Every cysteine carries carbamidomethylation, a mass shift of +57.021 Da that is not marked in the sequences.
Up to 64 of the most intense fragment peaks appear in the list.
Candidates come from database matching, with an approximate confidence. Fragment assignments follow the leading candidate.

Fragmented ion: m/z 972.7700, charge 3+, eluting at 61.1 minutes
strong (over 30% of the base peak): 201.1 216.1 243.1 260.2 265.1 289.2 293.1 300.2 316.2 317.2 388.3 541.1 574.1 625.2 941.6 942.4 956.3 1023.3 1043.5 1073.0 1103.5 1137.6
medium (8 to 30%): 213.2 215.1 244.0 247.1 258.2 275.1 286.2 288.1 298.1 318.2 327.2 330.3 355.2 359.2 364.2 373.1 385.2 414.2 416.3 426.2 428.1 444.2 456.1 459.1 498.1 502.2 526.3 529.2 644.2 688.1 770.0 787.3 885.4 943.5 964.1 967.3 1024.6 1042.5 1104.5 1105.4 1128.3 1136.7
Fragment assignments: y2 at 289.2, y4 at 541.1, y7 at 885.4, y8 at 956.3, y9 at 1103.5, b2 at 293.1, b2-H2O at 275.1, a2 at 265.1, y9 isotope at 1104.5
Candidate: EYIADMFNTDLQSWVFADQTHDNR (probable)
Mods: none
Theoretical neutral mass: 2915.2821 Da
Precursor mass error: +2.1 ppm
Bonds covered: 6 of 23
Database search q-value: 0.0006
Organism: Bacillus subtilis

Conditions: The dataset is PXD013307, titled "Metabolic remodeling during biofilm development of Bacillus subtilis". The specimen is from Bacillus subtilis subsp. subtilis NCIB 3610 = ATCC 6051 = DSM 10. Experimental condition: strain: NCIB 3610; material: pellicle biofilm cells; time: 32 h. The sample was digested using trypsin. Fragmentation | HCD. Fragment m/z values are accurate only to about 0.5.